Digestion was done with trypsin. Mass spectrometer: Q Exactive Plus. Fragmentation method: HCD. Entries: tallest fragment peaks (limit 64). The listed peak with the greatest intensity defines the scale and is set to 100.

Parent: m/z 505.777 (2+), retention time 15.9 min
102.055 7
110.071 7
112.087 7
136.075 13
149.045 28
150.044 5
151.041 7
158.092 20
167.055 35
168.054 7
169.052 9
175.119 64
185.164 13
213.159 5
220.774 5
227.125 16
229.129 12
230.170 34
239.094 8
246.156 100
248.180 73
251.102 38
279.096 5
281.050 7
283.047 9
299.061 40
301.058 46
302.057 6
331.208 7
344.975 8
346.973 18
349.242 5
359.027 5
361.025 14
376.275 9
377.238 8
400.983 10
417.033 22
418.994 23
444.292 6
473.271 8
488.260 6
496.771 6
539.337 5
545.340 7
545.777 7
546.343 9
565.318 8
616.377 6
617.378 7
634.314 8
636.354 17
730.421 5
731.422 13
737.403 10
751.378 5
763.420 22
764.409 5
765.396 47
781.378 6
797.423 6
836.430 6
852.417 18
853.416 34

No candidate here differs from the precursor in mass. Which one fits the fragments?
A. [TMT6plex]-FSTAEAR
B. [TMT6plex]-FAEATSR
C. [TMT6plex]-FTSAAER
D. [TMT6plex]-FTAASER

Option A: [TMT6plex]-FSTAEAR. b and y ions matched: 8 for A, 4 for B, 6 for C and 4 for D.

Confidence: 0.95
What each peak is: imm E at 102.06 | imm R-NH3 at 112.09 | y1-NH3 at 158.09 | y1 at 175.12 | y2-NH3 at 229.13 | whole tag at 230.17 | y2 at 246.16 | a1 at 349.24 | b1 at 377.24 | parent-H2O++ at 496.77 | b3 at 565.32 | y6 at 634.31 | b4 at 636.35 | a5 at 737.40 | b5 at 765.40 | b6 at 836.43